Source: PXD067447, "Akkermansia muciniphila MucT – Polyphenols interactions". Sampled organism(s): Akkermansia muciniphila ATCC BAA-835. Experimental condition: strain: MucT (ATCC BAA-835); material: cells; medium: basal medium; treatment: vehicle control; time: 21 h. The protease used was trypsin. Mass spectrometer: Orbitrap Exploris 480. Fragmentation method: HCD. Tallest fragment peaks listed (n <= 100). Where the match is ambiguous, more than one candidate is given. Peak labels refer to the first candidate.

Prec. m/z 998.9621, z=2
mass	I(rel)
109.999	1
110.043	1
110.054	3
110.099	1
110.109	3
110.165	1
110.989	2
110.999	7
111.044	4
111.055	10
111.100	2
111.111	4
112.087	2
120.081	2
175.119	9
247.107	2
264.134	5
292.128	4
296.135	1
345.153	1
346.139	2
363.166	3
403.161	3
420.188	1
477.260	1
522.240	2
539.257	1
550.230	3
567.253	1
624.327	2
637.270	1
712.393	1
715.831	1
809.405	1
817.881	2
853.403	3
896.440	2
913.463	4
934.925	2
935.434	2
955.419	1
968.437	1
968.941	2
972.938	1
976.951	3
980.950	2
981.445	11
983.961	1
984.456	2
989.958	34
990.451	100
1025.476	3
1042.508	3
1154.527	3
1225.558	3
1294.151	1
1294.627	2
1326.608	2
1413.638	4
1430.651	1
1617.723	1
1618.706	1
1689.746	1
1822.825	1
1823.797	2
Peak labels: 990.451: precursor-NH3++, 989.958: precursor-H2O++, 175.119: y1, 264.134: a2, 913.463: y7, 292.128: b2, 1413.638: y12-NH3, 853.403: y15++, 403.161: b4-NH3, 363.166: b3, 1042.508: y8, 1154.527: y9-NH3, 1025.476: y8-NH3, 1225.558: y10-NH3, 550.230: b5-NH3, 935.434: y16++ isotope, 896.440: y7-NH3, 346.139: b3-NH3, 120.081: F immonium, 934.925: y16++, 1326.608: y11-NH3, 817.881: y14++, 112.087: R-NH3 immonium, 624.327: y4-NH3, 809.405: y6-NH3, 1822.825: b16, 715.831: y12++, 477.260: y3-NH3, 1617.723: y14-NH3, 539.257: a5, 955.419: b9, 420.188: b4, 345.153: b3-H2O, 1430.651: y12, 637.270: b6-NH3, 567.253: b5, 712.393: y5
Leading candidate: QYAGFSTAEESNAFYRR
Probability: 99%
Alternatives: none
Formula: C88H125N25O29
Precursor error: +1.1 ppm
Bonds covered: 9 of 16
Source protein: methylmalonyl-CoA mutase (Amuc_1983, B2UNS8)
Protein positions: 79-95
Neutral mass: 1995.910 Da